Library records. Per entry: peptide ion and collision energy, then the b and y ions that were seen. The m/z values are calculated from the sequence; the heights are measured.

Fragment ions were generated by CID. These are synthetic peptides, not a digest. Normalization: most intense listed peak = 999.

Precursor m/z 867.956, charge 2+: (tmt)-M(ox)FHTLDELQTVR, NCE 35
274.187 10 y2
375.235 30 y3
377.206 130 b1
430.727 10 y7++
487.269 10 y8++
495.749 50 b6++
503.294 50 y4
524.274 60 b2
560.271 80 b7++
606.323 10 y10++
616.378 340 y5
661.333 100 b3
679.857 30 y11++
680.842 20 b9++
731.366 50 b10++
745.420 999 y6
762.381 50 b4
780.900 40 b11++
860.447 120 y7
875.465 20 b5
973.531 170 y8
990.492 480 b6
1074.579 240 y9
1119.534 130 b7
1211.638 210 y10
1232.618 40 b8
1358.706 160 y11
1360.677 110 b9
1560.793 40 b11

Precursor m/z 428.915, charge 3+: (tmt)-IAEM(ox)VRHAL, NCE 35
132.102 30 y1
203.139 76 y2
340.198 91 y3
343.254 15 b1
371.705 91 y6++
414.291 76 b2
473.273 91 b6++
496.299 61 y4
541.803 999 b7++
543.334 242 b3
577.321 515 b8++
595.367 45 y5
690.369 15 b4

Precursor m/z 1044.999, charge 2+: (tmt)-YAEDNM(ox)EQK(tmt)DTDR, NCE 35
391.194 250 y3
393.234 80 b1
464.271 60 b2
506.221 50 y4
593.313 160 b3
691.333 110 y9++
708.340 999 b4
748.846 30 y10++
792.392 10 b9++
822.383 60 b5
848.886 30 y12++
849.906 30 b10++
863.478 40 y5
900.430 10 b11++
957.943 250 b12++
969.419 100 b6
991.537 250 y6
1098.461 100 b7
1120.580 40 y7
1226.520 20 b8
1267.615 20 y8
1381.658 360 y9
1496.685 60 y10
1583.778 30 b9
1625.727 10 y11
1696.765 20 y12
1698.805 200 b10
1914.879 240 b12

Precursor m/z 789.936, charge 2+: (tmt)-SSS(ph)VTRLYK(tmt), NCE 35
317.202 40 b1
376.276 579 y1
404.234 60 b2
455.290 30 y5++
464.229 30 b6++
504.824 100 y6++
520.771 40 b7++
539.339 220 y2
571.233 70 b3
588.323 60 y7++
602.302 300 b8++
631.839 80 y8++
652.423 220 y3
670.301 30 b4
771.349 999 b5
808.524 80 y4
909.572 160 y5
927.450 130 b6
1008.640 190 y6
1040.534 80 b7
1175.639 40 y7
1203.597 160 b8
1262.671 10 y8

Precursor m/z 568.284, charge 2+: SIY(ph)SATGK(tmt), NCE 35
201.123 60 b2
303.195 20 y4++
376.276 370 y1
433.297 909 y2
444.153 340 b3
468.225 310 y6++
524.768 70 y7++
531.185 140 b4
534.345 999 y3
602.222 200 b5
605.382 200 y4
692.414 370 y5
703.270 280 b6
760.291 70 b7
935.444 370 y6

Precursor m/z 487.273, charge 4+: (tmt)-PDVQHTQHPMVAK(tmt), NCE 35
273.694 20 y3++
304.516 20 y6+++
339.215 20 y4++
376.276 200 y1
380.885 40 y8+++
387.741 519 y5++
391.539 30 b8+++
403.722 50 b5++
423.889 190 b9+++
426.571 70 y9+++
442.250 320 b2
447.313 410 y2
454.245 90 b6++
456.270 160 y6++
467.570 440 b10+++
469.257 370 y10+++
500.592 120 b11+++
502.280 190 y11+++
518.275 100 b7++
520.300 50 y7++
524.271 60 b12+++
540.622 40 y12+++
541.318 60 b3
546.381 579 y3
570.823 200 y8++
586.804 999 b8++
635.331 40 b9++
639.353 200 y9++
669.377 80 b4
677.422 60 y4
700.851 110 b10++
703.382 20 y10++
750.385 20 b11++
774.474 40 y5
806.436 20 b5
1035.542 20 b7

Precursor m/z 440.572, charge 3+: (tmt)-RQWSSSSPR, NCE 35
175.119 434 y1
193.639 130 b1++
257.669 261 b2++
272.172 217 y2
310.654 87 y6++
350.708 217 b3++
359.204 391 y3
386.271 261 b1
394.224 348 b4++
403.693 130 y7++
446.236 304 y4
467.723 261 y8++
481.256 261 b6++
514.330 391 b2
524.772 912 b7++
533.268 999 y5
573.299 348 b8++
620.300 434 y6
806.379 87 y7

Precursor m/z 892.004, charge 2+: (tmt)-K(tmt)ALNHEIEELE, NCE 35
511.829 80 b5++
576.351 320 b6++
587.428 40 b1
632.893 240 b7++
658.465 20 b2
697.414 380 b8++
761.935 999 b9++
771.549 50 b3
818.477 629 b10++
885.592 10 b4
1022.651 30 b5
1151.694 30 b6
1196.579 10 y10
1264.778 20 b7